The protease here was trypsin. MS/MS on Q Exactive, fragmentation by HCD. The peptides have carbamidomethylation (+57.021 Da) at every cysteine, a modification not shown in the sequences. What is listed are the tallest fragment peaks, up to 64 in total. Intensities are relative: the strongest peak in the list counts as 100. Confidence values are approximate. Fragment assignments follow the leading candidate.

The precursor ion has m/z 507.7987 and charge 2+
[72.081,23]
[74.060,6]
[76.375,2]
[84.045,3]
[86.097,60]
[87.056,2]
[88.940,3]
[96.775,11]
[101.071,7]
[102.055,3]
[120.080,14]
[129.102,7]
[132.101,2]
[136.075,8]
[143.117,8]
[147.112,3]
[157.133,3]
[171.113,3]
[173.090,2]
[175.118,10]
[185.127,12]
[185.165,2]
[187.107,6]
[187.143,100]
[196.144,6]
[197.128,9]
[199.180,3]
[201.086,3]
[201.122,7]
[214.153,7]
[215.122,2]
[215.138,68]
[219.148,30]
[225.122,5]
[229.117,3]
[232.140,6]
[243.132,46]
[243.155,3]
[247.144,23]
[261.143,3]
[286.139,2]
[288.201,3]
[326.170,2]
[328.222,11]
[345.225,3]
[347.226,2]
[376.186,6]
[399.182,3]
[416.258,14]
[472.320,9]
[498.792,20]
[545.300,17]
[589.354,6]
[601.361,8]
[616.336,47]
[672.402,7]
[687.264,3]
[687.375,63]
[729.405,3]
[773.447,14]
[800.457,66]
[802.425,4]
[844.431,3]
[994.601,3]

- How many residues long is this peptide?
  10 residues.

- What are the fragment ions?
  74.060 = a1 | 84.045 = Imm-E-H2O | 86.097 = Imm-L/I | 102.055 = Imm-E | 143.117 = internal IG-CO | 157.133 = internal LA-CO | 171.113 = internal IG | 173.090 = internal AE-CO | 175.118 = y1 | 185.127 = internal LA | 187.143 = a2 | 197.128 = b2-H2O | 201.086 = internal AE | 215.138 = b2 | 232.140 = y2 | 328.222 = b3 | 345.225 = y3 | 416.258 = y4 | 498.792 = prec-H2O++ | 545.300 = y5 | 616.336 = y6 | 687.375 = y7 | 800.457 = y8

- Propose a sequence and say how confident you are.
  TLLAAEAIGR (confidence 99%)